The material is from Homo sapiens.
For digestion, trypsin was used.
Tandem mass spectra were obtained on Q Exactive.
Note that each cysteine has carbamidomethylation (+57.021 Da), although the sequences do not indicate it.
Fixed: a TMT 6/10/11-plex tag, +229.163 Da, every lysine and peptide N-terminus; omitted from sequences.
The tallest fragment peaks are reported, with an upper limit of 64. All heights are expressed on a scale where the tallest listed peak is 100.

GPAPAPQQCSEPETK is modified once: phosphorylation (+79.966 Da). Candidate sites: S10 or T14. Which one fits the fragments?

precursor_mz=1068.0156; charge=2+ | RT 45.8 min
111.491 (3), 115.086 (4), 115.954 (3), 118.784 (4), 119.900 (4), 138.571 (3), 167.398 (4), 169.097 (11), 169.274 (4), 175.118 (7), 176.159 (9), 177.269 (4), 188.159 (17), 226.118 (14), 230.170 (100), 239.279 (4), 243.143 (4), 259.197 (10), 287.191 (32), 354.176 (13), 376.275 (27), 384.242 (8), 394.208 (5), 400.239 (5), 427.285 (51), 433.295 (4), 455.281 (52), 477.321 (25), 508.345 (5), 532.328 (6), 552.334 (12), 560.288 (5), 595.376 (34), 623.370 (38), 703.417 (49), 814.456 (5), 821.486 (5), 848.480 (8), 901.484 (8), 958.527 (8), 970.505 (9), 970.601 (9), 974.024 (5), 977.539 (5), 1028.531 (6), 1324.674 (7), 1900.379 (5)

A fit to y2 at 477.321 and y4 at 703.417 is obtained with S10 and not with T14. S10 is the site: GPAPAPQQCS(ph)EPETK.

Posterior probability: 0.99
Identified fragments:
230.170  whole tag
455.281  b3
427.285  a3
703.417  y4
623.370  b5
595.376  a5
287.191  b1
376.275  y1
477.321  y2
226.118  int PQ
354.176  int PQQ
552.334  b4
169.097  int PA
259.197  a1
901.484  y6-H3PO4
958.527  b8-H2O
384.242  b2
848.480  b7
394.208  int PAPQ
814.456  y5-H2O